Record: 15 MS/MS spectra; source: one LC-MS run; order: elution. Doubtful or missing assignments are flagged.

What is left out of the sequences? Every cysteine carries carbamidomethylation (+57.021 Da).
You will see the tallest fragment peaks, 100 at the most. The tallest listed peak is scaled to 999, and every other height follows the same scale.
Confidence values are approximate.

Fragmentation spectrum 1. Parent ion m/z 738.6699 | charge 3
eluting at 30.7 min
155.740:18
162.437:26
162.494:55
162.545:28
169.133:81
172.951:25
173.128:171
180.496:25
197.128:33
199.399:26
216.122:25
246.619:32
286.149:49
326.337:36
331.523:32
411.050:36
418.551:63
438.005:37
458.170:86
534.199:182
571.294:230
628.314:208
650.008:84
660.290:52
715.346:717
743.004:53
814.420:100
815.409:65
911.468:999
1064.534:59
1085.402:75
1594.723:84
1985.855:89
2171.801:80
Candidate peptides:
* SLPNS(+79.97)PSHSGASTPVSGPGQNR (confidence 25%)
* SLPNSPSHSGAST(+79.97)PVSGPGQNR (confidence 10%)
* SLPNSPSHSGAS(+79.97)TPVSGPGQNR (confidence 5%)
* S(+79.97)LPNSPSHSGASTPVSGPGQNR (confidence 5%)
* something else (confidence 55%)
These differ only in where the modification sits.
Peak identities for the leading candidate: {"y9+": 911.468, "y7+": 715.346, "y5+": 571.294, "y6+": 628.314, "a2+": 173.128, "y8+": 814.420, "int. PV-CO": 169.133, "y5++": 286.149, "int. PV": 197.128}

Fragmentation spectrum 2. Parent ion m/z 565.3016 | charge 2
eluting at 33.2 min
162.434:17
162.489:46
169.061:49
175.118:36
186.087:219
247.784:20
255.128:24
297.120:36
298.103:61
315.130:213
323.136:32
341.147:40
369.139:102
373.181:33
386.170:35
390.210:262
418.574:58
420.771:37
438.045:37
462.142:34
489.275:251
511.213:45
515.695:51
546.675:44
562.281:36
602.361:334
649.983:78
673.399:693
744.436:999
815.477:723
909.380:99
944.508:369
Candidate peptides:
* ANEAAALVSQR (confidence 99%)
Order not shown by the fragments: A1-N2, S9-Q10
Peak identities: {"y7+": 744.436, "y8+": 815.477, "y6+": 673.399, "y9+": 944.508, "y5+": 602.361, "y3+": 390.210, "y4+": 489.275, "b2+": 186.087, "b3+": 315.130, "b4-NH3+": 369.139, "b3-NH3+": 298.103, "b2-NH3+": 169.061, "b6-NH3+": 511.213, "y1+": 175.118, "b3-H2O+": 297.120, "b4+": 386.170, "y3-NH3+": 373.181}

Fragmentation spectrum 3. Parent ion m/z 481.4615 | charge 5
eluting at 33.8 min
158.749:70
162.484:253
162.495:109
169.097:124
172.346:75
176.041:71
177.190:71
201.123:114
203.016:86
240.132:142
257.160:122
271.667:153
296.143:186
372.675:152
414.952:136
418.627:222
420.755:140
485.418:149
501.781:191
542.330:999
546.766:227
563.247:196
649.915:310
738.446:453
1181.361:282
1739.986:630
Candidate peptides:
* GDKDFTPAAAQVAHQKPVPAVQK (confidence 60%)
* something else (confidence 40%)
Peak identities: {"y5+": 542.330, "y17+": 1739.986, "y7+": 738.446, "b5+": 563.247, "y5++": 271.667, "int. PAA": 240.132, "int. PA": 169.097, "y2-H2O+": 257.160}

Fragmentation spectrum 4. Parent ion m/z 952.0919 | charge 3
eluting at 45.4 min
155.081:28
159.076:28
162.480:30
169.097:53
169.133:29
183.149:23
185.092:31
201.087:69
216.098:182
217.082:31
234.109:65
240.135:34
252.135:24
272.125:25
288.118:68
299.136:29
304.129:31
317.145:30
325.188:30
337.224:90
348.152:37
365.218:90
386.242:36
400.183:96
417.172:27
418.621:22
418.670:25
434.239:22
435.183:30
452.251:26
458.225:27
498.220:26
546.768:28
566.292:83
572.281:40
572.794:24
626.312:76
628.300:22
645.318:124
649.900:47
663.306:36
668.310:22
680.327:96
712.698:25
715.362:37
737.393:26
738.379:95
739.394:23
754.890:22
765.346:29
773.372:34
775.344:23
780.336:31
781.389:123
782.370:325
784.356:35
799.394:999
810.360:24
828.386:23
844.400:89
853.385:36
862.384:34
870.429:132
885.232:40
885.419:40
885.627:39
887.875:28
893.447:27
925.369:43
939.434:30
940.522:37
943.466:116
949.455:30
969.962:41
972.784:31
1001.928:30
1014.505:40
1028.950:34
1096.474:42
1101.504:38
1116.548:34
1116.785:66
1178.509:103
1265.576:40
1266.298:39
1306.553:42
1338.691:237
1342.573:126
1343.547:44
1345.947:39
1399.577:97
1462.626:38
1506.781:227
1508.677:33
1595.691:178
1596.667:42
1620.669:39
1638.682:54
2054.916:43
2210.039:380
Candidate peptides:
* SQTTPASHEGSGSDGPVQSSSAPGPLSNNT (confidence 90%)
Order not shown by the fragments: S1-Q2, T4-H8, E9-D14, P16-V17, P23-G24, P25-L26, N29-T30
Peak identities: {"y8+": 799.394, "y8-NH3+": 782.370, "b2+": 216.098, "b17+": 1595.691, "y9+": 870.429, "b14+": 1342.573, "y6+": 645.318, "y8-H2O+": 781.389, "b15+": 1399.577, "b4-H2O+": 400.183, "int. PGPL": 365.218, "int. PGPLSN": 566.292, "y2+": 234.109, "int. PA": 169.097, "b24-H2O++": 1096.474, "y3+": 348.152, "b18-H2O++": 853.385, "b18++": 862.384, "y2-NH3+": 217.082, "y4+": 435.183, "int. PVQ": 325.188, "b3+": 317.145, "b3-H2O+": 299.136, "int. AS": 159.076, "int. GP": 155.081, "y4-H2O+": 417.172, "int. PGPLS": 452.251, "b5-NH3+": 498.220, "b8+": 810.360, "int. PGP": 252.135, "y6-NH3+": 628.300}

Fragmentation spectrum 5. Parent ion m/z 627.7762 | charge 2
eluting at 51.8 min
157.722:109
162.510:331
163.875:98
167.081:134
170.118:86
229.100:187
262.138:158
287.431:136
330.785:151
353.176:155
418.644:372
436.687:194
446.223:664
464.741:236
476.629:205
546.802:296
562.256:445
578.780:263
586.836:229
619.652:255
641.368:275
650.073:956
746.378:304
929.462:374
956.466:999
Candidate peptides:
* MPS(+79.97)ITQAPSDK (confidence 90%)
* MPSIT(+79.97)QAPSDK (confidence 5%)
These differ only in where the modification sits.
Order not shown by the fragments: S3-A7, P8-S9, D10-K11
Peak identities for the leading candidate: {"y4+": 446.223, "y10++": 562.256, "precursor-H3PO4++": 578.780, "y9-H3PO4++": 464.741, "b2+": 229.100, "y2+": 262.138}

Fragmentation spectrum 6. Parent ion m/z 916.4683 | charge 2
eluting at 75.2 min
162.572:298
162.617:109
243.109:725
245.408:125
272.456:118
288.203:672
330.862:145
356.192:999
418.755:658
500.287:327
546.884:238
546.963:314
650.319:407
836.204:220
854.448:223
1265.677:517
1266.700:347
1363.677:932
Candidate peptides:
* NQLLPSVKPTSS(+79.97)PDLR (confidence 55%)
* NQLLPSVKPT(+79.97)SSPDLR (confidence 15%)
* NQLLPSVKPTS(+79.97)SPDLR (confidence 15%)
* something else (confidence 15%)
These differ only in where the modification sits.
Peak identities for the leading candidate: {"b3+": 356.192, "y12+": 1363.677, "b2+": 243.109, "y2+": 288.203, "y12-H3PO4+": 1265.677, "y4+": 500.287, "y8-H3PO4+": 854.448}

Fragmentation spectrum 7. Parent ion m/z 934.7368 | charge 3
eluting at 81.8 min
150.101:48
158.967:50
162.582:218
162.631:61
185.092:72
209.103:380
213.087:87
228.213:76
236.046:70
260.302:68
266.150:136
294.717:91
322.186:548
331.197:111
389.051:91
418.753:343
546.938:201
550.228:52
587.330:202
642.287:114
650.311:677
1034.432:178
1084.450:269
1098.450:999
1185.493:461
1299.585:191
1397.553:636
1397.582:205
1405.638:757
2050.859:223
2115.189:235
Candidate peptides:
* AHLPPAPDFNTEDPDSPM(+15.99)VQES(+79.97)PSK (confidence 85%)
* something else (confidence 15%)
Order not shown by the fragments: A1-H2, P4-A6, P7-D13, P14-D15, P17-S22, P23-K25
Peak identities: {"y9+": 1098.450, "b13+": 1405.638, "y12+": 1397.553, "b3+": 322.186, "y10+": 1185.493, "b2+": 209.103, "b6+": 587.330, "y12-H3PO4+": 1299.585, "int. PPA": 266.150, "int. PAPDFN": 642.287, "y3+": 331.197, "int. PD": 213.087, "int. SP": 185.092}

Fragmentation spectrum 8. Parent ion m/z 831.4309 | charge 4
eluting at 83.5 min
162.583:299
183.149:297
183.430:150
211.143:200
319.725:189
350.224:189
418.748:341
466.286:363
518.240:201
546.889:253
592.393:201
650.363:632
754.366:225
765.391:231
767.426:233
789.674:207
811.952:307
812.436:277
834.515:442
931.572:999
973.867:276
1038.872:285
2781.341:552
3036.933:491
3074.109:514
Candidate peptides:
* LPPGKPSAGDVNRPFS(+79.97)PPVHSSSPPPLAPLAR (confidence 40%)
* LPPGKPS(+79.97)AGDVNRPFSPPVHSSSPPPLAPLAR (confidence 20%)
* something else (confidence 40%)
These differ only in where the modification sits.
Peak identities for the leading candidate: {"y9+": 931.572, "y8+": 834.515, "y9++": 466.286, "y16++": 811.952, "a2+": 183.149, "b2+": 211.143}

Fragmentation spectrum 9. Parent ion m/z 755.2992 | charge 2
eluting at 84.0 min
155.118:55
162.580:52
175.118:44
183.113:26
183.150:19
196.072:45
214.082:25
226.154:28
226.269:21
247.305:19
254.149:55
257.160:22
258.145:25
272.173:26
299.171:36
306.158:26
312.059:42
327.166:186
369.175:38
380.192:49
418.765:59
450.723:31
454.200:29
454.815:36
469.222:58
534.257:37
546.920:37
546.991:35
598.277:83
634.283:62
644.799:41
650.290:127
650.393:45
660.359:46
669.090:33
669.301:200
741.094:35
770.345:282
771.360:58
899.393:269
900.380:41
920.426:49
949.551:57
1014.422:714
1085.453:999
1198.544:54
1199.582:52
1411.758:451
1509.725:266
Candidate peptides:
* GSS(+79.97)IADETAEYMR (confidence 90%)
* GS(+79.97)SIADETAEYMR (confidence 5%)
These differ only in where the modification sits.
Order not shown by the fragments: G1-S3, A9-E10
Peak identities for the leading candidate: {"y9+": 1085.453, "y8+": 1014.422, "y6+": 770.345, "y7+": 899.393, "y5+": 669.301, "b4-H3PO4+": 327.166, "y11-H3PO4++": 634.283, "y3+": 469.222, "y10+": 1198.544, "y1+": 175.118, "b3+": 312.059, "y2+": 306.158, "b3-H3PO4+": 214.082}

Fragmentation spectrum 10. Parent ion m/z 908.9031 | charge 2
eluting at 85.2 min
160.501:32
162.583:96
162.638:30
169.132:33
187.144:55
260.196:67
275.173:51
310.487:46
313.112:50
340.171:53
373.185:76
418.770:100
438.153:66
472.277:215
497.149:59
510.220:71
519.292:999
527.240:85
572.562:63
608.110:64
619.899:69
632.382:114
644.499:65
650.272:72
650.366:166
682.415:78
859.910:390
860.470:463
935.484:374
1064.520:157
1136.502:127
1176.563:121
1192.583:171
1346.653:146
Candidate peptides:
* T(+79.97)ISNEQESSELPFQK (confidence 55%)
* TIS(+79.97)NEQESSELPFQK (confidence 35%)
These differ only in where the modification sits.
Peak identities for the leading candidate: {"y4+": 519.292, "precursor-H3PO4++": 859.910, "y8+": 935.484, "y10+": 1192.583, "y9+": 1064.520, "y5+": 632.382, "b5-H3PO4+": 527.240, "int. PFQ": 373.185, "y2+": 275.173}

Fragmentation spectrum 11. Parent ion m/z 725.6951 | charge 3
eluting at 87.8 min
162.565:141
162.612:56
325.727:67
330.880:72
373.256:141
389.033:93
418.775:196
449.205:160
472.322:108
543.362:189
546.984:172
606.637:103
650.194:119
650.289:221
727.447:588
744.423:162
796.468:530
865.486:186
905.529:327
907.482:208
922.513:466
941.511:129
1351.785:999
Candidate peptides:
* IKEYPLYTEGSS(+79.97)PSAVVVR (confidence 85%)
* something else (confidence 15%)
Order not shown by the fragments: I1-L6, T8-S12, P13-S14, V17-R19
Peak identities: {"y7+": 727.447, "y8-H3PO4+": 796.468, "b7+": 907.482, "y5+": 543.362, "b6+": 744.423, "y3+": 373.256, "y4+": 472.322}

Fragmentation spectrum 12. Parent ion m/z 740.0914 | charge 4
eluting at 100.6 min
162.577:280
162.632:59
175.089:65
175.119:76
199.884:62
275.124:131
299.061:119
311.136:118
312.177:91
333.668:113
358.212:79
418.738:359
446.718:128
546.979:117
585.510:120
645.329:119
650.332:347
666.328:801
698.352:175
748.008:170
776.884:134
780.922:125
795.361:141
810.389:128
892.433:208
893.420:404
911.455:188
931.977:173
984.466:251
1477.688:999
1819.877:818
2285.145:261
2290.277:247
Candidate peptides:
* MAS(+79.97)CDLLSHTVGRPEALFPEPQEHR (confidence 65%)
* MASCDLLS(+79.97)HTVGRPEALFPEPQEHR (confidence 25%)
These differ only in where the modification sits.
Peak identities for the leading candidate: {"y5+": 666.328, "b18-H3PO4++": 984.466, "y7+": 892.433, "y16++": 931.977, "y6+": 795.361, "y7++": 446.718, "y5++": 333.668, "y2+": 312.177, "int. LFP": 358.212, "y1+": 175.119, "a2+": 175.089}

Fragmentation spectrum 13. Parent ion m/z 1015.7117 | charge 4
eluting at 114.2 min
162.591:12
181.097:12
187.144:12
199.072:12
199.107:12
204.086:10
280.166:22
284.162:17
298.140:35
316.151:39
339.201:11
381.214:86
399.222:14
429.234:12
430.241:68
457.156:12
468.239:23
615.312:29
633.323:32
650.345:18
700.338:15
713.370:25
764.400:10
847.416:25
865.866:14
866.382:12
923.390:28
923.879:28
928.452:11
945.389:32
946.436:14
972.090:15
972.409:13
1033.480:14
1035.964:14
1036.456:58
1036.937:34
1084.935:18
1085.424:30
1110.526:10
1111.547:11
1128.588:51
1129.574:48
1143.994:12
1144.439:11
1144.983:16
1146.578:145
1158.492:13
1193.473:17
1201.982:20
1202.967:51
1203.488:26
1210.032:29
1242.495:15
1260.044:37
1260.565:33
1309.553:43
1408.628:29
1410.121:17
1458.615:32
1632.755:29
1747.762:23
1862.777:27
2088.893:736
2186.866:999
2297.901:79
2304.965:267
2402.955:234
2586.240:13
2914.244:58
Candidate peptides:
* ESVLGFGQQSLPTVTLSEPEDDSAASSASHSPNHS(+79.97)PTGR (confidence 85%)
* something else (confidence 15%)
Order not shown by the fragments: E1-V3, G5-F6, G7-S10, P12-L16, S17-E18, P19-D21, S23-S31, P32-S35, P36-R39
Peak identities: {"y21+": 2186.866, "y21-H3PO4+": 2088.893, "y23-H3PO4+": 2304.965, "y23+": 2402.955, "b11+": 1146.578, "y22-H2O+": 2297.901, "y4+": 430.241, "y28+": 2914.244, "b11-H2O+": 1128.588, "y12-H2O+": 1309.553, "b3+": 316.151, "y25-H3PO4++": 1260.044, "b3-H2O+": 298.140, "y8+": 945.389, "b6+": 633.323, "y21-NH3++": 1085.424, "y28-H3PO4++": 1408.628, "y17-H3PO4+": 1632.755, "b6-H2O+": 615.312, "y18++": 923.390, "y19-H3PO4+": 1862.777, "y8-H3PO4+": 847.416, "b5-H2O+": 468.239, "y18-H3PO4+": 1747.762, "y23++": 1201.982, "y21-H2O++": 1084.935, "y23-NH3++": 1193.473, "y28+++": 972.090, "int. SLPT": 399.222, "b10+": 1033.480, "y17++": 865.866, "b4+": 429.234, "int. PEDD": 457.156, "b2-H2O+": 199.072, "int. PT": 199.107, "int. PT-H2O": 181.097, "b9-H2O+": 928.452}

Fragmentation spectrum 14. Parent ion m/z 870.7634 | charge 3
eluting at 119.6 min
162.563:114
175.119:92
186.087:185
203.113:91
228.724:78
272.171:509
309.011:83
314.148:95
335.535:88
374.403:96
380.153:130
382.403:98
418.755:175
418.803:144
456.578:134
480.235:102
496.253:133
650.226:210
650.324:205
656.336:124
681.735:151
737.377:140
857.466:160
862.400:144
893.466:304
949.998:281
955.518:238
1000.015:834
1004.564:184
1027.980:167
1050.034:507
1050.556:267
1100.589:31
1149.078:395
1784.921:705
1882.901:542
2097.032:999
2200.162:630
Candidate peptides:
* GAGQTVTIIAQYRPEELALCS(+79.97)PR (confidence 90%)
Order not shown by the fragments: G1-G3, T5-V6, T7-I8, I9-A18, L19-S21
Peak identities: {"y17+": 2097.032, "y17-H3PO4++": 1000.015, "y15-H3PO4+": 1784.921, "y15+": 1882.901, "y2+": 272.171, "y19++": 1149.078, "b18++": 949.998, "b3+": 186.087, "b6-H2O+": 496.253, "b4+": 314.148, "y1+": 175.119}

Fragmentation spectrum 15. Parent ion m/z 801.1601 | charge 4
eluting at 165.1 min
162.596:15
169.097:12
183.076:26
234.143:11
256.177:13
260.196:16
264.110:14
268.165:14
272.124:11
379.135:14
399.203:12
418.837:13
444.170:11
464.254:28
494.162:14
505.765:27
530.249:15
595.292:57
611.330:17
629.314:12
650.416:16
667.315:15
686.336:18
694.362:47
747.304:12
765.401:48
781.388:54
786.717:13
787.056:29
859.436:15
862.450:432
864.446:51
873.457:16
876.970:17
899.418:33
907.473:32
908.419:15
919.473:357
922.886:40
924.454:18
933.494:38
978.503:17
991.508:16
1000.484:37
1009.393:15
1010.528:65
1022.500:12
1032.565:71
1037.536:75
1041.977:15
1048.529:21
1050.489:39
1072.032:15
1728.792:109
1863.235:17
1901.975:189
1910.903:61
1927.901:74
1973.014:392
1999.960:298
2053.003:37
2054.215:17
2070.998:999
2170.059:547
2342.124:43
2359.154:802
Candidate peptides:
* RAQTMIFAIEEINRSESLLPNIS(+79.97)IGYR (confidence 30%)
* RAQTMIFAIEEINRSESLLPNISIGY(+79.97)R (confidence 15%)
* RAQTMIFAIEEINRSES(+79.97)LLPNISIGYR (confidence 10%)
* something else (confidence 45%)
These differ only in where the modification sits.
Peak identities for the leading candidate: {"y18+": 2170.059, "b8+": 919.473, "b9+": 1032.565}

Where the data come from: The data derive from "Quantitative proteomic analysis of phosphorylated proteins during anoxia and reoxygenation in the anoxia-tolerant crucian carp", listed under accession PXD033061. The specimen is from Carassius carassius. Experimental condition: material: brain; extract: phosphopeptides (TiO2 enrichment). Enzyme: trypsin. Source instrument: Q Exactive.